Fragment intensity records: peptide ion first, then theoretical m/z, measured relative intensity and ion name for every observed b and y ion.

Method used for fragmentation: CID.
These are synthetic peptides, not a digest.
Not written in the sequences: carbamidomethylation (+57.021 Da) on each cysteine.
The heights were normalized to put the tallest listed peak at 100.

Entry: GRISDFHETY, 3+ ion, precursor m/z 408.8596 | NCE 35
[164.1106,1%] <b3++>
[182.0812,12%] <y1+>
[207.6266,1%] <b4++>
[214.1299,1%] <b2+>
[265.1401,1%] <b5++>
[275.1188,1%] <y4++>
[283.1288,1%] <y2+>
[327.2139,1%] <b3+>
[338.6743,1%] <b6++>
[348.6530,4%] <y5++>
[407.2037,1%] <b7++>
[412.1714,1%] <y3+>
[414.2459,1%] <b4+>
[449.6825,1%] <y7++>
[471.7250,3%] <b8++>
[506.2245,1%] <y8++>
[522.2489,100%] <b9++>
[529.2729,2%] <b5+>
[549.2303,1%] <y4+>
[676.3413,1%] <b6+>
[696.2988,1%] <y5+>
[811.3257,1%] <y6+>
[813.4002,1%] <b7+>

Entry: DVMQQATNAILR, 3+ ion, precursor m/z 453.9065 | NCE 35
[175.1190,68%] <y1+>
[201.1472,16%] <y3++>
[215.1026,10%] <b2+>
[288.2030,25%] <y2+>
[293.6872,3%] <y5++>
[344.2110,100%] <y6++>
[346.1431,9%] <b3+>
[401.2871,59%] <y3+>
[472.3242,73%] <y4+>
[474.2017,54%] <b4+>
[507.7882,2%] <y9++>
[573.3084,16%] <y10++>
[586.3671,14%] <y5+>
[602.2603,30%] <b5+>
[622.8427,8%] <y11++>
[673.2974,3%] <b6+>
[687.4148,1%] <y6+>
[758.4519,2%] <y7+>
[886.5105,1%] <y8+>
[888.3880,2%] <b8+>
[959.4251,4%] <b9+>

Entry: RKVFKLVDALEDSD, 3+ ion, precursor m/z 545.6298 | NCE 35
[192.6395,1%] <b3++>
[221.0768,8%] <y2+>
[285.2033,1%] <b2+>
[330.2212,3%] <b5++>
[336.1038,3%] <y3+>
[384.2718,1%] <b3+>
[386.7632,2%] <b6++>
[436.2975,13%] <b7++>
[465.1464,3%] <y4+>
[493.8109,12%] <b8++>
[529.3295,8%] <b9++>
[531.3401,1%] <b4+>
[552.7746,1%] <y10++>
[578.2304,2%] <y5+>
[585.8715,26%] <b10++>
[626.3088,1%] <y11++>
[649.2675,2%] <y6+>
[650.3928,40%] <b11++>
[659.4351,2%] <b5+>
[707.9062,81%] <b12++>
[739.8905,1%] <y13++>
[751.4223,100%] <b13++>
[764.2945,1%] <y7+>
[772.5192,1%] <b6+>
[863.3629,1%] <y8+>
[871.5876,1%] <b7+>
[976.4470,1%] <y9+>
[986.6146,1%] <b8+>
[1057.6517,1%] <b9+>
[1170.7357,1%] <b10+>

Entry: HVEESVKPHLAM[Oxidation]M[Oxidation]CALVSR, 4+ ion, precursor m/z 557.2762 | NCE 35
[175.1190,5%] <y1+>
[181.1133,1%] <y3++>
[183.5922,1%] <b3++>
[237.1346,10%] <b2+>
[248.1135,1%] <b4++>
[262.1510,14%] <y2+>
[270.4766,3%] <b7+++>
[273.1739,2%] <y5++>
[291.6295,1%] <b5++>
[302.8275,1%] <b8+++>
[341.1638,3%] <b6++>
[348.5138,5%] <b9+++>
[353.1892,6%] <y6++>
[361.2194,53%] <y3+>
[366.1772,5%] <b3+>
[386.2085,9%] <b10+++>
[405.2112,3%] <b7++>
[409.8875,16%] <b11+++>
[426.7069,13%] <y7++>
[473.2298,5%] <y12+++>
[474.3035,100%] <y4+>
[495.2198,27%] <b4+>
[500.2246,30%] <y8++>
[507.9111,47%] <b13+++>
[522.2671,40%] <b9++>
[535.7432,30%] <y9++>
[545.3406,90%] <y5+>
[548.9509,45%] <y14+++>
[561.2547,8%] <b14+++>
[577.9616,11%] <y15+++>
[578.8091,14%] <b10++>
[582.2518,11%] <b5+>
[584.9337,32%] <b15+++>
[592.2852,12%] <y10++>
[614.3276,18%] <b11++>
[620.9758,9%] <y16+++>
[622.6284,6%] <b16+++>
[655.6512,10%] <b17+++>
[681.3203,21%] <b6+>
[684.6619,7%] <b18+++>
[687.8453,18%] <b12++>
[697.0128,17%] <y18+++>
[705.3712,34%] <y6+>
[709.3411,21%] <y12++>
[761.3630,19%] <b13++>
[773.3885,7%] <y13++>
[809.4152,6%] <b7+>
[822.9228,1%] <y14++>
[841.3784,7%] <b14++>
[852.4066,10%] <y7+>
[866.4388,2%] <y15++>
[876.8970,25%] <b15++>
[906.4680,1%] <b8+>
[933.4390,5%] <b16++>
[982.9732,1%] <b17++>
[995.4814,1%] <y17++>
[999.4420,2%] <y8+>
[1026.4891,1%] <b18++>
[1043.5269,1%] <b9+>
[1045.0156,1%] <y18++>
[1070.4791,1%] <y9+>
[1156.6110,1%] <b10+>
[1183.5632,1%] <y10+>
[1417.6749,1%] <y12+>